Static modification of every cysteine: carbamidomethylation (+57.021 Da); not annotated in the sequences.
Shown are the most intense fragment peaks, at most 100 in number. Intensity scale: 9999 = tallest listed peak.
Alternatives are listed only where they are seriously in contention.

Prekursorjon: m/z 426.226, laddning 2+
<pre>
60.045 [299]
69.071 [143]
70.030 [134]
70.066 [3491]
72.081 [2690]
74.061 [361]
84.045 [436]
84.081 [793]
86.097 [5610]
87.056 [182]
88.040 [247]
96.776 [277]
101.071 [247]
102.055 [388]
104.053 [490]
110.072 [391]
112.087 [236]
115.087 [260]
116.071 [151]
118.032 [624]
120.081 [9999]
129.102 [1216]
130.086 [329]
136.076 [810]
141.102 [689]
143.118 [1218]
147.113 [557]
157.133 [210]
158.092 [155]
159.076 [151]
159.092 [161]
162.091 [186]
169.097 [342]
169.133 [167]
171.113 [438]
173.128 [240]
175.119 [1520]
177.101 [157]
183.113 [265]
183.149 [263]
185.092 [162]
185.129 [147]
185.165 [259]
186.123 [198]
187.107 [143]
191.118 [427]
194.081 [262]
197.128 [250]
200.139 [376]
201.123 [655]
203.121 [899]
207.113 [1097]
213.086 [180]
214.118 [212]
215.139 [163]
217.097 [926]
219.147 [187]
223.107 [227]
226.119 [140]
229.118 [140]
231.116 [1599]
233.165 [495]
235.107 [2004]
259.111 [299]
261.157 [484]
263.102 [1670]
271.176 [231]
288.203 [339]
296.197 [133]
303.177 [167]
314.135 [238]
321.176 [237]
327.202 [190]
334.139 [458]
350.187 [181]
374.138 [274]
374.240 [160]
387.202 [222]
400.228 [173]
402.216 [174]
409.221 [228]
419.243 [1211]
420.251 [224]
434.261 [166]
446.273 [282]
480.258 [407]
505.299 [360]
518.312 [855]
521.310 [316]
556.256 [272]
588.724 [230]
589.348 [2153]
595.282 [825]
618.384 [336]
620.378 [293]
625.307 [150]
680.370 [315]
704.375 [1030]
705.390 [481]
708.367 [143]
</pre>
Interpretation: FDAVMLR - 99%
Mods: none | Cleavage: one end was not made by the enzyme
Identified fragments: Imm-V = 72.081, Imm-L/I = 86.097, Imm-D = 88.040, Imm-M = 104.053, Imm-R-NH3 = 112.087, Imm-F = 120.081, int. AV-CO = 143.118, y1-NH3+ = 158.092, int. AV = 171.113, y1+ = 175.119, int. VM-CO = 203.121, int. VM = 231.116, a2+ = 235.107, b2+ = 263.102, y2-NH3+ = 271.176, y2+ = 288.203, b3+ = 334.139, y3-NH3+ = 402.216, y3+ = 419.243, y4+ = 518.312, y5+ = 589.348, y6+ = 704.375

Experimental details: The sample: organism: Synechococcus; treatment: cyanophage infection. Proteins were subjected to digestion with trypsin. For these measurements the instrument was Q Exactive and fragmentation was done by HCD.